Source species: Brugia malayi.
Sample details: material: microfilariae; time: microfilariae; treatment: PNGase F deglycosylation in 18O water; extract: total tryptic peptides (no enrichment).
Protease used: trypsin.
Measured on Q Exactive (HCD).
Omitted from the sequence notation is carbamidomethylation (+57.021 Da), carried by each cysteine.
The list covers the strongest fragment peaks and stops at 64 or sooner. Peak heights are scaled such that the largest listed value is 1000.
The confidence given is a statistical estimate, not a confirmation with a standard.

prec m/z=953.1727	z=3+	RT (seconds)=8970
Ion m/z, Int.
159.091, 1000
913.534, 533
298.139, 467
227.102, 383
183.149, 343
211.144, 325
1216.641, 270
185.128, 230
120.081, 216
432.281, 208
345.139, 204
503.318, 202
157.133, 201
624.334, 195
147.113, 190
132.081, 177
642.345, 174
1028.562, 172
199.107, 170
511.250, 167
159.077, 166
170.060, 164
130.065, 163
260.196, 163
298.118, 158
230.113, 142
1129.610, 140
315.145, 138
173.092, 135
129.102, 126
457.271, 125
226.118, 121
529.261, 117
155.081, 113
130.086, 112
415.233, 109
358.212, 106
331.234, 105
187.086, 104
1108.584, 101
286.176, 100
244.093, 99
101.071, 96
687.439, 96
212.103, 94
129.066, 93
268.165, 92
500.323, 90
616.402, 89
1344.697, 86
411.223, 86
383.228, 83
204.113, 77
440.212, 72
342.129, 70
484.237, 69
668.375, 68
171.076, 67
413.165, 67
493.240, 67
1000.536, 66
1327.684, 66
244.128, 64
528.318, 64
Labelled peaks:
- imm(Q), 101.07
- imm(F), 120.08
- int. GA, 129.07
- y1-18, 129.10
- y1-17, 130.09
- y1, 147.11
- int. AT-18, 155.08
- a2, 157.13
- int. TG, 159.08
- imm(W), 159.09
- int. AT, 173.09
- int. LP-28, 183.15
- b2, 185.13
- int. PE-28, 199.11
- int. LP, 211.14
- int. ATG-18, 212.10
- int. ATA-18, 226.12
- int. PE, 227.10
- int. ATG, 230.11
- int. GAD, 244.09
- int. ATA, 244.13
- y2, 260.20
- b3-18, 268.17
- b3, 286.18
- int. PEA, 298.14
- int. WQ, 315.15
- y3, 331.23
- int. DPE, 342.13
- int. TGAD, 345.14
- int. PLF, 358.21
- int. PEAL, 411.22
- int. DPEA, 413.17
- int. PLFG, 415.23
- y4, 432.28
- y9^2, 457.27
- y5, 503.32
- b6-18, 511.25
- int. PLFGL, 528.32
- b6, 529.26
- y6, 616.40
- b7-18, 624.33
- b7, 642.35
- y7, 687.44
- y9, 913.53
- y10, 1028.56
- y21^2, 1108.58
- y11, 1129.61
- y12, 1216.64
- y13-17, 1327.68
- y13, 1344.70
ID: LATGADLPLFGLGTWQSTDPEALATALK
Certainty: secure, 99%
Not ruled out: n/a
Modified residues: none | Molecular formula: C130H205N31O41 | Theoretical neutral mass: 2856.4909 Da | Error: +1.9 ppm | Share of listed intensity explained: 86% | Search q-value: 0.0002 | Measured neutral mass: 2856.496 Da